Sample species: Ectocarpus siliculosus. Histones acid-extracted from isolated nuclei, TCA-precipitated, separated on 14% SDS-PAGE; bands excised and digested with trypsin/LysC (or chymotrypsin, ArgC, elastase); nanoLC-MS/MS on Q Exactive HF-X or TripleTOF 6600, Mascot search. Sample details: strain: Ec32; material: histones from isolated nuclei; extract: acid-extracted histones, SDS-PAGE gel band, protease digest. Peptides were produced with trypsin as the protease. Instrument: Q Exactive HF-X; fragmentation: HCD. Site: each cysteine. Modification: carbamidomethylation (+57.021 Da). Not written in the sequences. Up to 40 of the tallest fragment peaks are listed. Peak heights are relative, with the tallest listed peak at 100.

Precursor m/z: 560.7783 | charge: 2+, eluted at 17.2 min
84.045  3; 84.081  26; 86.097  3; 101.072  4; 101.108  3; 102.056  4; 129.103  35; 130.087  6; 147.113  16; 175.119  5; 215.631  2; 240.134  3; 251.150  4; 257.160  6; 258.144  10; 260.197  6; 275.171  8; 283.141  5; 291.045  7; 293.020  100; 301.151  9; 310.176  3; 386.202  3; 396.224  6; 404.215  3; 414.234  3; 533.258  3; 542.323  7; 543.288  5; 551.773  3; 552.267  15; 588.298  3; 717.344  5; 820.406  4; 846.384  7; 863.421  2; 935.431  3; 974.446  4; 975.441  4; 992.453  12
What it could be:
1. KGDSSLEEQK | very strong, 99%
Mods: none
Molecular formula: C45H77N13O20
Calculated mass: 1119.5408 Da
Precursor error: +1.1 ppm
Share of listed intensity explained: 57%
Bond coverage: 7 of 9
Source protein: 60S ribosomal protein L13 (Esi_0084_0036, D7G7K6)
Protein's organism: Ectocarpus siliculosus
Precursor neutral mass: 1119.542 Da
Marked peaks: y1-H2O 129.103, K-NH3 immonium 84.081, y1 147.113, parent-NH3++ 552.267, y9 992.453, y2-NH3 258.144, b3 301.151, y2 275.171, b8 846.384, y2-H2O 257.160, y1-NH3 130.087, b3-H2O 283.141, b7 717.344, E immonium 102.056, Q immonium 101.072, y7 820.406, b9 13C 975.441, b9 974.446, L/I immonium 86.097, parent-H2O++ 551.773, E-H2O immonium 84.045, b6 588.298, a1 101.108, y8 935.431, y3-H2O 386.202, y3 404.215, y4 533.258